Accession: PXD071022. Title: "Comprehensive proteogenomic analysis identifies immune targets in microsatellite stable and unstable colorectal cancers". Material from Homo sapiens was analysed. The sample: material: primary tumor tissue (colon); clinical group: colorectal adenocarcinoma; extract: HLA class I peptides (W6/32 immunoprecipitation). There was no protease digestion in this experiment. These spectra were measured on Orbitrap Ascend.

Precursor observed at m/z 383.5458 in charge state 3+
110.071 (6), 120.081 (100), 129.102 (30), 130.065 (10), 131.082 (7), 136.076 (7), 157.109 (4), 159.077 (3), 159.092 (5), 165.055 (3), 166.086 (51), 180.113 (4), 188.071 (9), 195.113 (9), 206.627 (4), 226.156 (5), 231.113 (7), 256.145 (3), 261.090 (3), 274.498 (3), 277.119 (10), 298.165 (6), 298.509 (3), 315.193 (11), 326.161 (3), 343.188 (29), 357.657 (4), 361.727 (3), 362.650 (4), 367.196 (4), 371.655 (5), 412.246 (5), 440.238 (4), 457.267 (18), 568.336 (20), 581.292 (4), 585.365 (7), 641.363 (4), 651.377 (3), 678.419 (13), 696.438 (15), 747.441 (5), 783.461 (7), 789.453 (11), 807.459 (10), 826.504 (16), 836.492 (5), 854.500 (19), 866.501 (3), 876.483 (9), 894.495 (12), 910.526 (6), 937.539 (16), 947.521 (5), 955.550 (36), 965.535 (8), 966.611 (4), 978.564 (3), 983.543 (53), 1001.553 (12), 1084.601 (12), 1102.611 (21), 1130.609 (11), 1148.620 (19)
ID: RWPKKSAEF
Chance of being right: 99%
Next best: none in contention
Mods: none; Elemental formula: C54H81N15O13; Calculated mass: 1147.6138 Da; Precursor error: +1.5 ppm; Intensity explained: 60%; Bond coverage: 7 of 8; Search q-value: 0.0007; Stretches of unproven order: R1-W2
Annotated peaks:
120.081	imm. F
131.082	internal SA-CO
159.077	internal SA
159.092	imm. W
166.086	y1
226.156	internal PK
277.119	y2-H2O
315.193	a2
326.161	b2-NH3
343.188	b2
412.246	a3
440.238	b3
568.336	b4
581.292	y5
641.363	internal PKKSAE
678.419	b5-H2O
696.438	b5
783.461	b6
826.504	a7
836.492	b7-H2O
854.500	b7
955.550	a8
965.535	b8-H2O
983.543	b8
1148.620	parent